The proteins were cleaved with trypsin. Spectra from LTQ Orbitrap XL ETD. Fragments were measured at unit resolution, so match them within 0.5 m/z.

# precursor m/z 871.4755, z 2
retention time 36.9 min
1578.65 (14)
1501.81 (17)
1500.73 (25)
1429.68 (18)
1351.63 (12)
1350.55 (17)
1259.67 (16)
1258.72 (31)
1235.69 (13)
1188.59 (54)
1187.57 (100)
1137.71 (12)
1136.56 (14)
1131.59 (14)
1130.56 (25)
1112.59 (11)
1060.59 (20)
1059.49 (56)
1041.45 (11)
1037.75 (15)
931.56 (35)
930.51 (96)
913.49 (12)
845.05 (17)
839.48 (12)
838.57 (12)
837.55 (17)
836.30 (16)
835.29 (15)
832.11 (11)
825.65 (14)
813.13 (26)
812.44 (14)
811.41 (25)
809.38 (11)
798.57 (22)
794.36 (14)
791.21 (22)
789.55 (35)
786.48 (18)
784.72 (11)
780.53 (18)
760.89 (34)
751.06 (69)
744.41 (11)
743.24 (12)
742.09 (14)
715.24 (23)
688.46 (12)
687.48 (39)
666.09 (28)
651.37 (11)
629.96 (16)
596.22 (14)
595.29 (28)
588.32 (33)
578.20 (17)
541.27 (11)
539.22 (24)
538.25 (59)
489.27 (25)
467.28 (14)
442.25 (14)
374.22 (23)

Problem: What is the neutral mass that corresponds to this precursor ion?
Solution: That works out to 1740.936 Da: (m/z − 1.00728) × 2.

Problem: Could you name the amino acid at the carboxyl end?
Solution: Lysine, i.e. K.

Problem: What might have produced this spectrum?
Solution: QIAGNAGAEGSVVVDKVK
Match confidence: near certain
Close rivals: none

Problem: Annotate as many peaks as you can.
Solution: 374.22 y3, 489.27 y4, 538.25 b6-NH3, 539.22 b6-NH3 isotope, 588.32 y5, 595.29 b7-NH3, 596.22 b7-NH3 isotope, 629.96 y13 2+, 687.48 y6, 688.46 y6 isotope, 715.24 y15 2+, 751.06 y16 2+, 786.48 y7, 794.36 b9-H2O, 798.57 b17 2+ or y17-H2O 2+, 913.49 y9-NH3, 930.51 y9, 931.56 y9 isotope, 1059.49 y10, 1060.59 y10 isotope, 1112.59 y11-H2O, 1130.56 y11, 1131.59 y11 isotope, 1136.56 b13-H2O, 1137.71 b13-H2O isotope, 1187.57 y12, 1188.59 y12 isotope, 1258.72 y13, 1259.67 y13 isotope, 1350.55 b15-H2O, 1429.68 y15, 1500.73 y16, 1501.81 y16 isotope